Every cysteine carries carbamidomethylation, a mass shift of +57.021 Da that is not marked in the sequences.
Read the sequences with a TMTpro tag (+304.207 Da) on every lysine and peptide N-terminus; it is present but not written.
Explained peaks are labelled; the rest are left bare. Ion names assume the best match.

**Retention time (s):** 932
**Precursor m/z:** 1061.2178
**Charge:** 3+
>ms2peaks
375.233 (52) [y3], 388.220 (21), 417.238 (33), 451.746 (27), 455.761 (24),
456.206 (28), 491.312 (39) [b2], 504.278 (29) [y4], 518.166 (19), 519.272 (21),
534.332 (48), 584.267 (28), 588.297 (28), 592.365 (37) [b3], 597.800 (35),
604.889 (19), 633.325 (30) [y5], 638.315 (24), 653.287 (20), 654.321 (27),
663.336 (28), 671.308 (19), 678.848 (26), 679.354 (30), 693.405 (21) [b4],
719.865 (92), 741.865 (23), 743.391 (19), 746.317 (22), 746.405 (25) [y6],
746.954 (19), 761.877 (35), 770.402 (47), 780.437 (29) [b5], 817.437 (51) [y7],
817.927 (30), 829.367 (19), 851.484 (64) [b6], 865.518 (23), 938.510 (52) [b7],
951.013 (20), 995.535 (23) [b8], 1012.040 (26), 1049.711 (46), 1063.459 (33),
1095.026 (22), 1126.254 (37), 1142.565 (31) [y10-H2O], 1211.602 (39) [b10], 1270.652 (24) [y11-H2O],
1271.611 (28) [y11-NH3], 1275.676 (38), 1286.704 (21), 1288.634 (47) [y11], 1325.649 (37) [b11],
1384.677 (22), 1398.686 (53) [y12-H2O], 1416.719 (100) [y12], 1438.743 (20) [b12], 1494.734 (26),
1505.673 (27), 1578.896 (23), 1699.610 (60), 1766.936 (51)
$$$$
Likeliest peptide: SVTTSASGSENLTLIQQEVDALEELSR [99%]
Theoretical neutral mass: 3180.6322 Da
Precursor mass error: -0.2 ppm
Intensity explained: 39%
Cleavages seen: 17 of 26
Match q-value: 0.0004
From protein: Golgi pH regulator A (GPR89A, B7ZAQ6)
Residues: 233-259
Organism: Homo sapiens
Measured neutral mass: 3180.632 Da

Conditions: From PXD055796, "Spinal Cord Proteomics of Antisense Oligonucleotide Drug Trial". Taxonomy: Homo sapiens. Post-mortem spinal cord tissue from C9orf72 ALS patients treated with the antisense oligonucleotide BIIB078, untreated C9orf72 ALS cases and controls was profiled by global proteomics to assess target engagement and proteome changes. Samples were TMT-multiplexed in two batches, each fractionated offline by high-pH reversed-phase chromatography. Sample details: run type: fraction series; material: spinal cord tissue; extract: high-pH reversed-phase peptide fraction; fraction: 55. The digestion used trypsin. Measured on Orbitrap Astral (HCD).